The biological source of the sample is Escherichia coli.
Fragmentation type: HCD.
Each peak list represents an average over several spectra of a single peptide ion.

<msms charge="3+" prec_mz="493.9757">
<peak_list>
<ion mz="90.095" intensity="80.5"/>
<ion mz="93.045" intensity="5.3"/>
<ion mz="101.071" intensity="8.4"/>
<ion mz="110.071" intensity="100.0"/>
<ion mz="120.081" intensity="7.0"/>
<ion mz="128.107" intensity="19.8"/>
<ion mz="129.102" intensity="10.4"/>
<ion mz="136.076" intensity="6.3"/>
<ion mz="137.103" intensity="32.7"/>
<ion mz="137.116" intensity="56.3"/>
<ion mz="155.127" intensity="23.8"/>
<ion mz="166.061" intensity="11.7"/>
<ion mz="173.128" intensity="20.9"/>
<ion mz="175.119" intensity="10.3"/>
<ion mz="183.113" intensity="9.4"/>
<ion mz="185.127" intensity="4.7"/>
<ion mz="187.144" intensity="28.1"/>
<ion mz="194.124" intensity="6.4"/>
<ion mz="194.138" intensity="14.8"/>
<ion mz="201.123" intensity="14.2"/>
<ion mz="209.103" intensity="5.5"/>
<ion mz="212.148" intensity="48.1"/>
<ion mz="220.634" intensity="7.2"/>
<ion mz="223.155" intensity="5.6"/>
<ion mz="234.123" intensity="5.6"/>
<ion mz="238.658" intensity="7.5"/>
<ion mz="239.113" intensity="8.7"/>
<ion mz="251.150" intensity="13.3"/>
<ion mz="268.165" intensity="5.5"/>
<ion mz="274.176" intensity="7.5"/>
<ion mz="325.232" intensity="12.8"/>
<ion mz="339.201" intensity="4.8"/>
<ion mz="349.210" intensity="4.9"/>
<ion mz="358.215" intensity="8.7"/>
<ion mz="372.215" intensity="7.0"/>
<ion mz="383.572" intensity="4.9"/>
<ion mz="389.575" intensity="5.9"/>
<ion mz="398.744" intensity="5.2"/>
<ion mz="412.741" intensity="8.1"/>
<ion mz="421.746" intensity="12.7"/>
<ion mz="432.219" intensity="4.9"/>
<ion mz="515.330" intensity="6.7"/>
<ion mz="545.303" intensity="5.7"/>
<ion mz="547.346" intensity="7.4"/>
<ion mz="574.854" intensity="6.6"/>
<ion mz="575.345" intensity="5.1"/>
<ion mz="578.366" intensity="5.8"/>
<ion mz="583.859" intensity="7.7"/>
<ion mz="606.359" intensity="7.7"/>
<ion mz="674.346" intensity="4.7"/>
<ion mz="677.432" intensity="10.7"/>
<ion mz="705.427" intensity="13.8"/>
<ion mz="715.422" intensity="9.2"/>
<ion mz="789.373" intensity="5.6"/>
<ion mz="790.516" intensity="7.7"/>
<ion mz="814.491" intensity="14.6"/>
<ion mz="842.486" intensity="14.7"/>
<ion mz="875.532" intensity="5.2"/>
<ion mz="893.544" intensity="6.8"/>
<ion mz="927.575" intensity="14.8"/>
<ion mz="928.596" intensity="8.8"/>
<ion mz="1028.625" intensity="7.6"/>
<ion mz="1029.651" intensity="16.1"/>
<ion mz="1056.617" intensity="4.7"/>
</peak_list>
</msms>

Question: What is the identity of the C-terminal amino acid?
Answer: The residue is lysine (K).

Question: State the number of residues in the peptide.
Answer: 14 amino acid residues.

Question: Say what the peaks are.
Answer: 110.071 = immonium H, 137.116 = y1-18, 155.127 = y1, 173.128 = a2, 183.113 = b2-18, 194.138 = y2-18, 201.123 = b2, 212.148 = y2, 268.165 = PGI internal, 325.232 = y3, 339.201 = TAR[+10.0083] internal, 389.575 = y11^3, 515.330 = y10^2, 574.854 = y11-18^2, 575.345 = y11-17^2, 583.859 = y11^2, 928.596 = y9, 1028.625 = a10, 1029.651 = y10, 1056.617 = b10

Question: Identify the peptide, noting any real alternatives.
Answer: VTIHTAR[+10.0083]PGIVIGK[+8.0142]
Posterior probability: 0.99